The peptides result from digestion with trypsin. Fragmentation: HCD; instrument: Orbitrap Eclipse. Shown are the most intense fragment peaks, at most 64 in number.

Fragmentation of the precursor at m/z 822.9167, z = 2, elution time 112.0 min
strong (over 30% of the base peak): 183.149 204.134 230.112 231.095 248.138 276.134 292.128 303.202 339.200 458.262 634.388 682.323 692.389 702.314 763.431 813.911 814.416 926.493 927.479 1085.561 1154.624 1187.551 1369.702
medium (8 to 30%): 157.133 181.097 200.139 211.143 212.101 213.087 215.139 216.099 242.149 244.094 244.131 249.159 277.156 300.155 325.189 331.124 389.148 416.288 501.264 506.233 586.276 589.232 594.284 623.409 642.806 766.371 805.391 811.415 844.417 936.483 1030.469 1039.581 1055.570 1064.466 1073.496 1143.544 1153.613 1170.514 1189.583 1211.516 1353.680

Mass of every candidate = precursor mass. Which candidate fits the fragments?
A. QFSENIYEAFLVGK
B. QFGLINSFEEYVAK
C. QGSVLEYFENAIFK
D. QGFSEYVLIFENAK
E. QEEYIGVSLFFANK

A
Tally of matched b and y ions: 10 for A, 2 for B, 0 for C, 0 for D and 0 for E.

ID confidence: 99%
Annotated peaks:
mz,ion
204.134,y2
248.138,a2
276.134,b2
303.202,y3
331.124,int. SEN
416.288,y4
589.232,b5-NH3
634.388,y6
702.314,b6-NH3
763.431,y7
813.911,p-H2O 2+
814.416,p-NH3 2+
926.493,y8
1039.581,y9
1064.466,b9-H2O
1153.613,y10
1211.516,b10-H2O
1369.702,y12